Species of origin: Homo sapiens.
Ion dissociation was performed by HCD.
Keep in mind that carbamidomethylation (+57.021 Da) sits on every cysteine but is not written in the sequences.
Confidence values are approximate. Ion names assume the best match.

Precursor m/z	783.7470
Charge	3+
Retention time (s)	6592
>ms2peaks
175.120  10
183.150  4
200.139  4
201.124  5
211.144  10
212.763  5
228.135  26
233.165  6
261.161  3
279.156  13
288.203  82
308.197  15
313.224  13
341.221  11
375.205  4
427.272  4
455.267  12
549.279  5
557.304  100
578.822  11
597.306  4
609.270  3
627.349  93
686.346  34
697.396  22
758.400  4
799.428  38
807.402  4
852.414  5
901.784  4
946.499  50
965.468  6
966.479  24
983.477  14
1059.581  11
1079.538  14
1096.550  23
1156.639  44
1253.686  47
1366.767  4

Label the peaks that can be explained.
175.12	y1+
288.20	y2+
557.30	y5+
279.16	y5++
686.35	y6+
799.43	y7+
946.50	y8+
1059.58	y9+
1156.64	y10+
578.82	y10++
1253.69	y11+
627.35	y11++
1366.77	y12+
228.14	b3+
341.22	b4+
983.48	b9+
1096.55	b10+
200.14	a3+
313.22	a4+
183.15	internal LP-CO
211.14	internal LP
233.17	internal IF-CO
261.16	internal IF
308.20	internal LPP
375.21	internal IFN
455.27	internal PPLF
697.40	internal PPLFLE

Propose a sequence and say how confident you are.
GGLIFNSYMLPPLFLEPGDLR, almost certain

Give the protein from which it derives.
Cytochrome c oxidase subunit 2 (MT-CO2, P00403), residues 114 to 134.

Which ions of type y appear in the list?
y1, y2, y5, y6, y7, y8, y9, y10, y11 and y12.